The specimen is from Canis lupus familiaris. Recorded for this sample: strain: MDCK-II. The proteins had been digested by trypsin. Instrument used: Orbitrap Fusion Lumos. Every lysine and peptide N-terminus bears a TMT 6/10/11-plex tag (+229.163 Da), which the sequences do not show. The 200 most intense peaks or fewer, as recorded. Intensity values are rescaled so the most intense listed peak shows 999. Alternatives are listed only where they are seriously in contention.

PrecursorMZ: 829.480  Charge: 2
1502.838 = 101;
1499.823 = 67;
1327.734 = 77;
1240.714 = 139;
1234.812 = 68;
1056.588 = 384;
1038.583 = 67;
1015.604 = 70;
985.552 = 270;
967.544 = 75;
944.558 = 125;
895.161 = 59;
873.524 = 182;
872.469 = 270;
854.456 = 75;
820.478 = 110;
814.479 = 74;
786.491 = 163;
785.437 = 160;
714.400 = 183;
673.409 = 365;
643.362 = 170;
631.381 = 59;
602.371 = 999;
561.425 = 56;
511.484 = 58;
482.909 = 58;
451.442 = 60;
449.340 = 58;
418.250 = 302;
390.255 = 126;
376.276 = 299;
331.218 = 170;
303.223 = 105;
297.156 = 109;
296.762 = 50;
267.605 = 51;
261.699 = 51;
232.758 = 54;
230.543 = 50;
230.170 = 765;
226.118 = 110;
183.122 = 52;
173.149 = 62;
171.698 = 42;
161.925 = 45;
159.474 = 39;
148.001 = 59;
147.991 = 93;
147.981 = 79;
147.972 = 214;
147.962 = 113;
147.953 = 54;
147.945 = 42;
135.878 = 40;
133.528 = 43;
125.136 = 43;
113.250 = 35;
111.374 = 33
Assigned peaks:
376.276 y1 +K
602.371 y3 +PE
673.409 y4 +A
786.491 y5 +L
873.524 y6 +S
944.558 y7 +A
1015.604 y8 +A
1240.714 y10 +PQ
1327.734 y11 +S
331.218 b1 +T
418.250 b2 +S
643.362 b4 +PQ
714.400 b5 +A
785.437 b6 +A
872.469 b7 +S
985.552 b8 +L
1056.588 b9 +A
854.456 b7-H2O
967.544 b8-H2O
1038.583 b9-H2O
303.223 a1
390.255 a2
820.478 p-H2O 2+
226.118 PQ internal
297.156 PQA internal
230.170 intact tag
First choice: TSPQAASLAPEK
ID confidence: 0.99
Mods: only the fixed ones | Matched intensity: 74% | Bond coverage: 9 of 11 | Neutral mass: 1656.945 Da